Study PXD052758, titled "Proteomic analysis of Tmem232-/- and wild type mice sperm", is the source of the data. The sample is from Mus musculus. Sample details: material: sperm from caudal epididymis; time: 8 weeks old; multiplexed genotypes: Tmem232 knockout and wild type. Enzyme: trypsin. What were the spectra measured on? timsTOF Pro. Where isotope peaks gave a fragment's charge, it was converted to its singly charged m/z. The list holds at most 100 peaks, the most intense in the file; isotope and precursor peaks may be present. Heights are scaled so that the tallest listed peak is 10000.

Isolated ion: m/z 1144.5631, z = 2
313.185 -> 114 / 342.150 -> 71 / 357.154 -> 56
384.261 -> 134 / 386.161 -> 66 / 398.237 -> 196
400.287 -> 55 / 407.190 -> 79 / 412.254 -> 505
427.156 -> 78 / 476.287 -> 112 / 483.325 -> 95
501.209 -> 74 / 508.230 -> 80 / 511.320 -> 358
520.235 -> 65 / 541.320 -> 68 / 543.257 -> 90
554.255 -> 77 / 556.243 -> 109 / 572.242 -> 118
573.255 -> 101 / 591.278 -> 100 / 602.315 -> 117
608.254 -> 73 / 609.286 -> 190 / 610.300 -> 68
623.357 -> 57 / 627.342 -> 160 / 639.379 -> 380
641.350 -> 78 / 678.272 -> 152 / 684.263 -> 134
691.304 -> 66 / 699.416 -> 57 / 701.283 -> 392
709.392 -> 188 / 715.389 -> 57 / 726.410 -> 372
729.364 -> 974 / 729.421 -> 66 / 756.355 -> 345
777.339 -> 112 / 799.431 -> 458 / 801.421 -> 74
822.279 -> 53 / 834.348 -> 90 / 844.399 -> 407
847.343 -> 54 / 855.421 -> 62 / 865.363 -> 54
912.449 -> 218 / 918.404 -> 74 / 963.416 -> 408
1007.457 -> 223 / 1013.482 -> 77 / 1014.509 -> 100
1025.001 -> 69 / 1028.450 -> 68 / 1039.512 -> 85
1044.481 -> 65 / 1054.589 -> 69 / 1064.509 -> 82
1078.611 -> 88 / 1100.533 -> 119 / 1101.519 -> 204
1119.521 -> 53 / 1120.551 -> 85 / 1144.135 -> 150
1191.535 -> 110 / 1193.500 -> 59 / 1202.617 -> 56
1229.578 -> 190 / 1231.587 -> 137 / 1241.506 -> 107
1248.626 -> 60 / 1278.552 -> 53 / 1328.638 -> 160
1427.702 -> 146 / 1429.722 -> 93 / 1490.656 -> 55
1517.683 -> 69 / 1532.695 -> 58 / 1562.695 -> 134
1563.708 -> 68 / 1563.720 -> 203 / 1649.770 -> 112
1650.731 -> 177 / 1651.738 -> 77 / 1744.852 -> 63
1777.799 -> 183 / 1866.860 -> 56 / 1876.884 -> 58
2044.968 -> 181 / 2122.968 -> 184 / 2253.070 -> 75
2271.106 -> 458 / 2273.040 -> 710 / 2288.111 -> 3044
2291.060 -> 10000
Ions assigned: 313.185 (b3); 384.261 (a4); 412.254 (b4); 483.325 (a5); 511.320 (b5); 639.379 (b6); 709.392 (b7-NH3); 726.410 (b7); 729.364 (y5); 844.399 (y6); 1007.457 (y7); 1120.551 (y8); 1231.587 (y9-NH3); 1427.702 (b13-NH3); 1562.695 (y12); 1563.708 (y12 M+1); 1777.799 (y14); 1876.884 (y15); 2288.111 (p)
Putative IDs:
1) LQAVVQSPC(cam)GQLYDPFYFR (90%)
Formula: C106H154N26O29S | Theoretical neutral mass: 2287.1096 Da | From protein: Spermatogenesis associated 31 subfamily D, member 1D (Spata31d1d, E9Q5W2) | Order taken from the database: L1-A3, P8-Q11, P15-R19